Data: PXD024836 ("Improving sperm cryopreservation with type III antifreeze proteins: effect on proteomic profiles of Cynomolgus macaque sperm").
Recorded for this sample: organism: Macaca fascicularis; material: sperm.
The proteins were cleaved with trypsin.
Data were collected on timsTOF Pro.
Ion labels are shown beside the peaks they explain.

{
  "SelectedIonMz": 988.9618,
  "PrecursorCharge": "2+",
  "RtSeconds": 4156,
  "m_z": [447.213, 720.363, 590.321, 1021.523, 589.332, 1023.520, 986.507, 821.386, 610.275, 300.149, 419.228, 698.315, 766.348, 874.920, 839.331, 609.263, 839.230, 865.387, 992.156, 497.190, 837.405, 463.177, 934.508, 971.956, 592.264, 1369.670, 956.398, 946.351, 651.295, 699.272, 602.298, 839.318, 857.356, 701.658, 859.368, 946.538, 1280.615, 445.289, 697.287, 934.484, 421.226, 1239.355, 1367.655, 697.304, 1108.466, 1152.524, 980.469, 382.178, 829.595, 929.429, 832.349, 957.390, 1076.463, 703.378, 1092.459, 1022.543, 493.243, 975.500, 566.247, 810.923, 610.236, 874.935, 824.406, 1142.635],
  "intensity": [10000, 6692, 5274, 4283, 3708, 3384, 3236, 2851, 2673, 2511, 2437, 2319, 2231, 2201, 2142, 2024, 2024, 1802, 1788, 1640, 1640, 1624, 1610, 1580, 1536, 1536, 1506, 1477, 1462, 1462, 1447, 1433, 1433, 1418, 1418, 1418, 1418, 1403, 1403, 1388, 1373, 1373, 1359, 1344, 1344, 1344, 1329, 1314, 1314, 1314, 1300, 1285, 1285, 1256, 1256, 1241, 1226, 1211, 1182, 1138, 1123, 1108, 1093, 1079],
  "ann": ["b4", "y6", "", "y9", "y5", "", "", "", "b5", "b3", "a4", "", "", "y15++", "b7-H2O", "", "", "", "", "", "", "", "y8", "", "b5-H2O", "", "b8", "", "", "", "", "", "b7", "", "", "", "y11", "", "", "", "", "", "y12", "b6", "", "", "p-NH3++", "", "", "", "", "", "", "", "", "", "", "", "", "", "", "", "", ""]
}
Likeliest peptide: LDAFYSC(cam)VSTLMSNQLK
Confidence: confident
PTMs: carbamidomethylation on C7 | Elemental formula: C86H137N21O28S2 | Intensity explained: 39% | Cleavages seen: 10 of 16 | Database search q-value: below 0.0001 | Observed mass: 1975.909 Da